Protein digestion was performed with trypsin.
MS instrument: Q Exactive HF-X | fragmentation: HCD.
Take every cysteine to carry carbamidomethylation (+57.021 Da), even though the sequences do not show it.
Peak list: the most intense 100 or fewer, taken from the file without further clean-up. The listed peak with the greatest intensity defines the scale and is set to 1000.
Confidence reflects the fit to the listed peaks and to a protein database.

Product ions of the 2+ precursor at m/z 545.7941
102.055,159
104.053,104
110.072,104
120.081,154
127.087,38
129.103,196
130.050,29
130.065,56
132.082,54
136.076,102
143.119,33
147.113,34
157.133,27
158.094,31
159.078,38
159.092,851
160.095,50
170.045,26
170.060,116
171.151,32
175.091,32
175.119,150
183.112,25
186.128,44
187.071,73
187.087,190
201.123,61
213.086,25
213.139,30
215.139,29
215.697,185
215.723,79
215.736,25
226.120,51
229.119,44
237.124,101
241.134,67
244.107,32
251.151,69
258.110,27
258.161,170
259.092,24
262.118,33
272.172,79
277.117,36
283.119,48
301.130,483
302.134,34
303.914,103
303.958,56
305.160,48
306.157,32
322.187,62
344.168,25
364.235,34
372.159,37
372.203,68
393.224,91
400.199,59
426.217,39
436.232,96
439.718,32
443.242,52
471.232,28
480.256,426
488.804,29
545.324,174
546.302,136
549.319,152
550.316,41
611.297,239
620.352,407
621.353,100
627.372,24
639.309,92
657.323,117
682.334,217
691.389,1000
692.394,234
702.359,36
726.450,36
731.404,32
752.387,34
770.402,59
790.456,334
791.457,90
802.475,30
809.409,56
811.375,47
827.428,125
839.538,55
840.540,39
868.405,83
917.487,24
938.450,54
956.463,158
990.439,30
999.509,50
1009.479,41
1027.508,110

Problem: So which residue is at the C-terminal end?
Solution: Arginine [R].

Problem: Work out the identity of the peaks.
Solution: 175.119 y1, 322.187 y2, 436.232 y3, 549.319 y4, 620.352 y5, 691.389 y6, 790.456 y7, 301.130 b3, 400.199 b4, 471.232 b5, 158.094 y1-NH3, 305.160 y2-NH3, 480.256 y8-NH3 2+, 283.119 b3-H2O, 372.203 a4, 443.242 a5, 244.107 int. GW, 262.118 int. NF, 120.081 imm(F), 159.092 imm(W), 160.095 imm(W) isotope, 302.134 b3 isotope, 621.353 y5 isotope, 692.394 y6 isotope, 791.457 y7 isotope

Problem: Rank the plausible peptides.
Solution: GGWVAALNFR - 99%
Probable co-eluting peptide: ELREELGEAMSAFR [z=3] - 393.224 y3, 611.297 y5, 657.323 b5, 682.334 y6, 770.402 b6, 811.375 y7, 827.428 b7, 868.405 y8, 956.463 b8, 1027.508 b9